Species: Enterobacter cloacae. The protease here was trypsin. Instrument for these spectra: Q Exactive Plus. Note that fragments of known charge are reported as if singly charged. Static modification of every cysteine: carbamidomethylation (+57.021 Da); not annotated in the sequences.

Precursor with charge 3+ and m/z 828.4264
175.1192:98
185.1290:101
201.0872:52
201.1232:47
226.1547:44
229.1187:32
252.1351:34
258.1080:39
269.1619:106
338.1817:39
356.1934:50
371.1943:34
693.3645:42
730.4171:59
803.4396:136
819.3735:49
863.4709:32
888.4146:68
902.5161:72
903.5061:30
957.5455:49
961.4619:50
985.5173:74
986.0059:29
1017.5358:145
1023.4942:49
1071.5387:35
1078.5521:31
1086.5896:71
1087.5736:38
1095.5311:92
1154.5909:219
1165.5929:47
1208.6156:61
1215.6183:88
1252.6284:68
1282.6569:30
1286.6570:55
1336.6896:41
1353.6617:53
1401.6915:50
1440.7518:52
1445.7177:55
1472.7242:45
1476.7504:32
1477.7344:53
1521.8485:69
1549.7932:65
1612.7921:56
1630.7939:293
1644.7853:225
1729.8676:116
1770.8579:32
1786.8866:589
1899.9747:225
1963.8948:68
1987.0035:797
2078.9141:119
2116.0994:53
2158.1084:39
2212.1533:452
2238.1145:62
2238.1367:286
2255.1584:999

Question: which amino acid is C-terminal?
R (arginine).

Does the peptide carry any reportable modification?
Yes. To report: carbamylation on K4.

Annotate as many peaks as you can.
175.1192 -> y1 | 803.4396 -> y7 | 902.5161 -> y8 | 1017.5358 -> y9 | 1154.5909 -> y10 | 1282.6569 -> y11 | 1445.7177 -> y12 | 1630.7939 -> y14 | 1729.8676 -> y15 | 1786.8866 -> y16 | 1899.9747 -> y17 | 1987.0035 -> y18 | 2158.1084 -> y19 | 2255.1584 -> y20 | 229.1187 -> b2 | 2238.1145 -> b20 | 1612.7921 -> y14-H2O | 2238.1367 -> y20-NH3 | 201.1232 -> a2 | 185.1290 -> int(LA) | 269.1619 -> int(PK(carb)) | 338.1817 -> int(PK(carb)S-H2O) | 356.1934 -> int(PK(carb)S)

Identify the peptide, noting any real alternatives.
IDPK(carb)SIGVGQYQHDVSQTQLAR
P(correct): 90%
Not ruled out: none